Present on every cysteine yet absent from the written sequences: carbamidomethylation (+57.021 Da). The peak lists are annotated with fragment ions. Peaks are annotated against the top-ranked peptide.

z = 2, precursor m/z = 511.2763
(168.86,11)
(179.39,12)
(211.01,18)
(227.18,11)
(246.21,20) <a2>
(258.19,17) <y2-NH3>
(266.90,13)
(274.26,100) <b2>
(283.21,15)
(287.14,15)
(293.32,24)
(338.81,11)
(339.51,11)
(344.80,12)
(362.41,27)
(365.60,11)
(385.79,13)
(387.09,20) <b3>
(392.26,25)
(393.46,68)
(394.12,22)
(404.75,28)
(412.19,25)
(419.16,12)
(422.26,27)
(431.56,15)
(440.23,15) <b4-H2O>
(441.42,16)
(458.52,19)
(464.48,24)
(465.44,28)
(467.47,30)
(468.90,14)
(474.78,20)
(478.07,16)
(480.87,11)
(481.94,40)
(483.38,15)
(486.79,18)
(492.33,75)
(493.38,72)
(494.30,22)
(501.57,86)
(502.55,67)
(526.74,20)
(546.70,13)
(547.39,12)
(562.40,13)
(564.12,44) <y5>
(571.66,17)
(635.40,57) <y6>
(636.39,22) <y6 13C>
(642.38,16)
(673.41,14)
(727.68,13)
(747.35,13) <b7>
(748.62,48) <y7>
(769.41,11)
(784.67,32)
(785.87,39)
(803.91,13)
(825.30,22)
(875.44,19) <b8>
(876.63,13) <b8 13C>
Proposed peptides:
* SWLAFAAQK (0.75)
Observed mass: 1020.538 Da

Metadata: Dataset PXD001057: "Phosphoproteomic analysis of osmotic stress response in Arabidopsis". The origin of the sample is Arabidopsis thaliana. Seedlings grown in liquid culture 10 d with 14N or 15N nitrogen; mixed 1:1 (treated/control); soluble proteins methanol/chloroform precipitated, trypsin digested, SCX fractionated, TiO2 phosphopeptide enrichment, LC-MS/MS on LTQ Orbitrap. Conditions of this sample: strain: Columbia-0; genotype: wild type; time: 10 d growth, 5 min treatment; medium: modified Murashige and Skoog liquid medium with 1% sucrose; extract: soluble fraction, phosphopeptides enriched by TiO2; fraction: SCX fraction 8. The data come from LTQ Orbitrap. Fragments were measured at unit resolution, so match them within 0.5 m/z.